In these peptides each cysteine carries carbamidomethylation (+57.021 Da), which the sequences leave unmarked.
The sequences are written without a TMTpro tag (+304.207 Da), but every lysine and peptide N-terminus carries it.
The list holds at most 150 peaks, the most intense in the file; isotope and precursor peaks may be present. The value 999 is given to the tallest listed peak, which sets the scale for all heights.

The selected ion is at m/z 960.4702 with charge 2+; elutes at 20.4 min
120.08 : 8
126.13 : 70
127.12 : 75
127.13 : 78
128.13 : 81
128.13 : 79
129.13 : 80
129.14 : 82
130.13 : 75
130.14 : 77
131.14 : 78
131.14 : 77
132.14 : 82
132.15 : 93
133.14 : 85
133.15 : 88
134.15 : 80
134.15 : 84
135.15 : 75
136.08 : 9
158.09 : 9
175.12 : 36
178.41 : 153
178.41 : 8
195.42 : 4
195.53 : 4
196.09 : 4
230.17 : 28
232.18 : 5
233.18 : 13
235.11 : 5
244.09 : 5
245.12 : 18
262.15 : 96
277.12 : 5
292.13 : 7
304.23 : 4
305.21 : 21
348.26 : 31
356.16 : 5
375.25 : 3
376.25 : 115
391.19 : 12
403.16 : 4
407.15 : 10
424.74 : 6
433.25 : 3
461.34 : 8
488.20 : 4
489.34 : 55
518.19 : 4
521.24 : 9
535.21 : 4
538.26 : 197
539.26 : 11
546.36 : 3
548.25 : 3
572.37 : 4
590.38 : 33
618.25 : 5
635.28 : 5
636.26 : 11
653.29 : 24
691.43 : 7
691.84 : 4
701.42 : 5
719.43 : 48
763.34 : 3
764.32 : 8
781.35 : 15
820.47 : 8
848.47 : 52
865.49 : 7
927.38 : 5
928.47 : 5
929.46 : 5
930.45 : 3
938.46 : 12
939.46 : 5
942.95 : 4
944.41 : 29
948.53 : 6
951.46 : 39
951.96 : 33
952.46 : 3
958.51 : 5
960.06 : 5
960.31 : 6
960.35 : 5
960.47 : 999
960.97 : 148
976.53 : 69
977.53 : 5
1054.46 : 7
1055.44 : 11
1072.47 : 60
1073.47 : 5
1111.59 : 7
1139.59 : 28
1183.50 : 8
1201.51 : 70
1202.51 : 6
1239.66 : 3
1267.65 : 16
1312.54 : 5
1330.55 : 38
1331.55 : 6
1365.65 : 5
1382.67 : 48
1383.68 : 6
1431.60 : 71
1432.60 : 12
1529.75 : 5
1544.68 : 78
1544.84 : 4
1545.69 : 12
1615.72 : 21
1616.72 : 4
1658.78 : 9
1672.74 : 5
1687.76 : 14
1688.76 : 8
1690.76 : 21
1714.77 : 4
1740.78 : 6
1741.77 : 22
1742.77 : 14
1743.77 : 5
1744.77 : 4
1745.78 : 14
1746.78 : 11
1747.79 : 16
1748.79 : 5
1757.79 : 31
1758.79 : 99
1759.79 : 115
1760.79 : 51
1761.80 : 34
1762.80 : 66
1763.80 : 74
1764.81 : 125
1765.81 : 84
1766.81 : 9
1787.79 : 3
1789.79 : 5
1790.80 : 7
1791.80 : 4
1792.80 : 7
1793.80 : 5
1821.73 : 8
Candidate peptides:
1. ALTEEQYQDFESR (almost certain)
Formula: C77[13C]7H127N19[15N]2O30
Theoretical neutral mass: 1918.9233 Da
Intensity explained: 77%
Observed mass: 1918.926 Da
Fragment annotation: 960.47: precursor 2+, 538.26: y4, 960.97: precursor 2+ 13C, 376.25: b1, 262.15: y2, 132.15: tag reporter, 133.15: tag reporter, 133.14: tag reporter, 134.15: tag reporter, 132.14: tag reporter, 129.14: tag reporter, 128.13: tag reporter, 129.13: tag reporter, 134.15: tag reporter, 128.13: tag reporter, 131.14: tag reporter, 127.13: tag reporter, 1544.68: y12, 130.14: tag reporter, 131.14: tag reporter, 127.12: tag reporter, 135.15: tag reporter, 130.13: tag reporter, 1431.60: y11, 126.13: tag reporter, 1201.51: y9, 976.53: b6, 1072.47: y8, 489.34: b2, 848.47: b5, 719.43: b4, 1382.67: b9, 951.46: precursor-H2O 2+, 1330.55: y10, 175.12: y1, 951.96: precursor-H2O 2+ 13C, 590.38: b3, 348.26: a1, 944.41: y7, 1139.59: b7, 653.29: y5, 305.21: cleaved tag, 245.12: y2-NH3, 1267.65: b8, 781.35: y6, 391.19: y3, 1545.69: y12 13C, 1432.60: y11 13C, 1055.44: y8-NH3, 539.26: y4 13C, 636.26: y5-NH3, 407.15: int(YQD), 1658.78: b11, 521.24: y4-NH3, 158.09: y1-NH3, 136.08: imm(Y), 461.34: a2, 820.47: a5, 764.32: y6-NH3, 120.08: imm(F), 1183.50: y9-H2O, 1054.46: y8-H2O, 691.43: a4, 1111.59: a7, 292.13: int(QY), 948.53: a6, 1331.55: y10 13C, 1383.68: b9 13C, 1202.51: y9 13C, 1312.54: y10-H2O, 1529.75: b10, 1073.47: y8 13C, 244.09: int(QD), 977.53: b6 13C, 277.12: int(FE), 635.28: y5-H2O, 701.42: b4-H2O, 927.38: y7-NH3, 1365.65: b9-NH3, 958.51: b6-H2O, 572.37: b3-H2O, 488.20: int(TEEQ), 535.21: int(QYQD), 1239.66: a8, 952.46: precursor-H2O 2+ 13C2, 763.34: y6-H2O

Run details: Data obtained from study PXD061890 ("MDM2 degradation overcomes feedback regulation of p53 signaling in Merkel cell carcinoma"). The sample material stems from Homo sapiens. Proteins were cut into peptides with trypsin. MS/MS on Orbitrap Fusion Lumos, fragmentation by HCD.